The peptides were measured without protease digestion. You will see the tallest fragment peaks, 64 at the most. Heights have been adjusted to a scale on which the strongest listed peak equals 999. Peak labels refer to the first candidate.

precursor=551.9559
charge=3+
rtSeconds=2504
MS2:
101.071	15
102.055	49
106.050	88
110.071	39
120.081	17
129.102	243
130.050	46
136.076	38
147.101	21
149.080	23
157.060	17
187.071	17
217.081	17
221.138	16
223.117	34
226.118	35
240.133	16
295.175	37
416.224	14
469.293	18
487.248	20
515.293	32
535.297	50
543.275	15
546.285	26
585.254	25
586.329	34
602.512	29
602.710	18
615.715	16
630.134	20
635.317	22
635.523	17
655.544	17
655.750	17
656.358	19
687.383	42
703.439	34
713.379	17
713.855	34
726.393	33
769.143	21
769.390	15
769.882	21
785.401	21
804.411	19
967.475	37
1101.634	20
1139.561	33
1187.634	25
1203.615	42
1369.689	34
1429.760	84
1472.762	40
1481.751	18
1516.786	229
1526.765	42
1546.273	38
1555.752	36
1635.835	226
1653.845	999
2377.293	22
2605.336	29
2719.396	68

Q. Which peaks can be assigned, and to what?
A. immonium H = 110.071, immonium F = 120.081, immonium Y = 136.076, y(4) = 416.224, y(5) = 515.293, precursor-NH3³⁺ = 546.285, y(6) = 586.329, y(7) = 687.383, b(6) = 804.411, b(7) = 967.475, b(9) = 1139.561, y(12) = 1429.760, b(12) = 1481.751, y(13) = 1516.786, precursor = 1653.845

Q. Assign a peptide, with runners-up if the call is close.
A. HSLRYFYTAVSRPG (confident, 99%)

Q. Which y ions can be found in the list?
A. y4, y5, y6, y7, y12 and y13.

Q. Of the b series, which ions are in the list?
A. b6, b7, b9 and b12.